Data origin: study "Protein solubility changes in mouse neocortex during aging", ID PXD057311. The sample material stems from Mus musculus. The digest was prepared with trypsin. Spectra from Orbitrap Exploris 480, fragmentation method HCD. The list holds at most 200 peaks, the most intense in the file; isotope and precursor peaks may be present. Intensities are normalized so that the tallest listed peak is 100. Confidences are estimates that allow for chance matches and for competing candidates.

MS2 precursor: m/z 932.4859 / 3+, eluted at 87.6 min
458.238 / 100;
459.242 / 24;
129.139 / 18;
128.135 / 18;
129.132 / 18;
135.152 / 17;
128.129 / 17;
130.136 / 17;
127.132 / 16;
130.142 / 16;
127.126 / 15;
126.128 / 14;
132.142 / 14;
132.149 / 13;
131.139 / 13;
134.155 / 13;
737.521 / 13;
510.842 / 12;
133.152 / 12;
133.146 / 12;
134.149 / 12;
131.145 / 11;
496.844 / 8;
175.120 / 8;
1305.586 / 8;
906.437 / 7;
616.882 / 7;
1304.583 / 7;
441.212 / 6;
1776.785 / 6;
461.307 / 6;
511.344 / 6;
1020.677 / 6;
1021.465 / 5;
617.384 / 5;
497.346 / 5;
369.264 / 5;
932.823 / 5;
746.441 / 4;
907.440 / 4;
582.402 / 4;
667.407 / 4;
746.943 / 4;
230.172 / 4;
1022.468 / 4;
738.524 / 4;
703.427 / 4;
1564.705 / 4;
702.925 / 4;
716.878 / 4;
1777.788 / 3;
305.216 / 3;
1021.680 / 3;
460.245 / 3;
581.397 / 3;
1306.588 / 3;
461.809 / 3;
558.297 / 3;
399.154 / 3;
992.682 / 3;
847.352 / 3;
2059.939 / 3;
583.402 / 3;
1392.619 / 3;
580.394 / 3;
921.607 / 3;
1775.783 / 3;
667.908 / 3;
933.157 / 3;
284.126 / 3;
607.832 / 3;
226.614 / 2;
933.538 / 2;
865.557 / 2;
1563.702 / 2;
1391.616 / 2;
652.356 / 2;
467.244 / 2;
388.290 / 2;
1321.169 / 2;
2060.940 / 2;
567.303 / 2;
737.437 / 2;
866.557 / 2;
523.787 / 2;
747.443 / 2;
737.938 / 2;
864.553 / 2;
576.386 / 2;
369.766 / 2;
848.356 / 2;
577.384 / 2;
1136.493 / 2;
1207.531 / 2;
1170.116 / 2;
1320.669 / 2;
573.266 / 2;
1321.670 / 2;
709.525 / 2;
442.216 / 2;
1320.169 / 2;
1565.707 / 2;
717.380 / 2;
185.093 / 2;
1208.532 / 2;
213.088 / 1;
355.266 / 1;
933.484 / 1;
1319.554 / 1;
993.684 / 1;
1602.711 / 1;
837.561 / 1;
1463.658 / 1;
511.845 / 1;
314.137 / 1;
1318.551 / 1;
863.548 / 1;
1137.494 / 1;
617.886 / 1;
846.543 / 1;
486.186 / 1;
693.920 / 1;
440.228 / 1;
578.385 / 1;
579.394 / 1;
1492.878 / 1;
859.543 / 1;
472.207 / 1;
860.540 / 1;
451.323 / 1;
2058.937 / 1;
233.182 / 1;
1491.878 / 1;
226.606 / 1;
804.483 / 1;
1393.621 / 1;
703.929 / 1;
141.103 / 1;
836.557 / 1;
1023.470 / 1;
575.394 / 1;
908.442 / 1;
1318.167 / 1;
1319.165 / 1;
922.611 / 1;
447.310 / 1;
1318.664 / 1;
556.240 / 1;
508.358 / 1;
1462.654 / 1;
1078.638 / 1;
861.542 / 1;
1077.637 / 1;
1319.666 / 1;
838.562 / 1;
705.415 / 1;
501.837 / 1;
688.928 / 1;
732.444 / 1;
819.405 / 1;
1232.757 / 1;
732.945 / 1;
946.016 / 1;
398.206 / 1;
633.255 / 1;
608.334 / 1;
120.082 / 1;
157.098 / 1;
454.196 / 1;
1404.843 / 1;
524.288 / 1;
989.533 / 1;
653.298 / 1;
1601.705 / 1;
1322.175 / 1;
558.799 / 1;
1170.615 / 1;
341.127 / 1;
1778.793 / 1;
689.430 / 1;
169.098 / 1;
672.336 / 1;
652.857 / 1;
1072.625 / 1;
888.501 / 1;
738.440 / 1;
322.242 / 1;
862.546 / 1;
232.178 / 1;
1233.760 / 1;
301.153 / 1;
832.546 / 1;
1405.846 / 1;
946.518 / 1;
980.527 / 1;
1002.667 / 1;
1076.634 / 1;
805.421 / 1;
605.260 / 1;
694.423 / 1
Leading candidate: (tmtpro)-K(tmtpro)PSVPDTASPADDSFVDPGER
Confidence in the match: 99%
Close rivals: none close
Mods: a TMTpro tag on the N-terminus and a TMTpro tag on K1
Theoretical neutral mass: 2794.4270 Da
Cleavages seen: 16 of 20
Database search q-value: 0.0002
Source protein: SH2/SH3 adapter protein Nck1 (Nck1, Q99M51)
Protein positions: 83-103
Species: Mus musculus
Neutral mass: 2794.436 Da
Residues the ladder does not order: P2-S3, P5-D6, P18-E20
Ions assigned:
* 120.082 = immonium F
* 126.128 = reporter
* 127.126 = reporter
* 127.132 = reporter
* 128.129 = reporter
* 128.135 = reporter
* 129.132 = reporter
* 129.139 = reporter
* 130.136 = reporter
* 130.142 = reporter
* 131.139 = reporter
* 131.145 = reporter
* 132.142 = reporter
* 132.149 = reporter
* 133.146 = reporter
* 133.152 = reporter
* 134.149 = reporter
* 134.155 = reporter
* 135.152 = reporter
* 141.103 = internal PA-CO
* 157.098 = internal PS-CO
* 169.098 = internal PA
* 175.120 = y1
* 185.093 = internal PS
* 213.088 = internal PD
* 284.126 = internal PAD
* 305.216 = cleaved tag
* 314.137 = internal PDT
* 369.264 = b1++
* 369.766 = b1++ M+1
* 399.154 = internal PADD
* 440.228 = y4-H2O
* 441.212 = y4-NH3
* 442.216 = y4-NH3 M+1
* 458.238 = y4
* 459.242 = y4 M+1
* 460.245 = y4 M+2
* 461.307 = b3++
* 461.809 = b3++ M+1
* 472.207 = internal PDTAS
* 486.186 = internal PADDS
* 501.837 = b4-H2O++
* 510.842 = b4++
* 511.344 = b4++ M+1
* 511.845 = b4++ M+2
* 556.240 = y5-NH3
* 573.266 = y5
* 616.882 = b6++
* 617.384 = b6++ M+1
* 617.886 = b6++ M+2
* 633.255 = internal PADDSF
* 667.407 = b7++
* 667.908 = b7++ M+1
* 672.336 = y6
* 693.920 = b8-H2O++
* 694.423 = b8-H2O++ M+1
* 702.925 = b8++
* 703.427 = b8++ M+1
* 703.929 = b8++ M+2
* 709.525 = a1
* 737.437 = b9-H2O++
* 737.521 = b1
* 737.938 = b9-H2O++ M+1
* 738.440 = b9-H2O++ M+2
* 738.524 = b1 M+1
* 746.441 = b9++
* 746.943 = b9++ M+1
* 747.443 = b9++ M+2
* 819.405 = y7
* 906.437 = y8
* 907.440 = y8 M+1
* 908.442 = y8 M+2
* 921.607 = b3
* 922.611 = b3 M+1
* 992.682 = a4
* 993.684 = a4 M+1
* 1002.667 = b4-H2O
* 1020.677 = b4
* 1021.465 = y9
* 1021.680 = b4 M+1
* 1022.468 = y9 M+1
* 1023.470 = y9 M+2
* 1136.493 = y10
* 1137.494 = y10 M+1
* 1207.531 = y11
* 1208.532 = y11 M+1
* 1232.757 = b6
* 1233.760 = b6 M+1
* 1304.583 = y12
* 1305.586 = y12 M+1
* 1306.588 = y12 M+2
* 1391.616 = y13
* 1392.619 = y13 M+1
* 1393.621 = y13 M+2
* 1404.843 = b8
* 1405.846 = b8 M+1
* 1462.654 = y14
* 1463.658 = y14 M+1
* 1491.878 = b9
* 1492.878 = b9 M+1
* 1563.702 = y15
* 1564.705 = y15 M+1
* 1565.707 = y15 M+2
* 1775.783 = y17
* 2058.937 = y20
* 2059.939 = y20 M+1
* 2060.940 = y20 M+2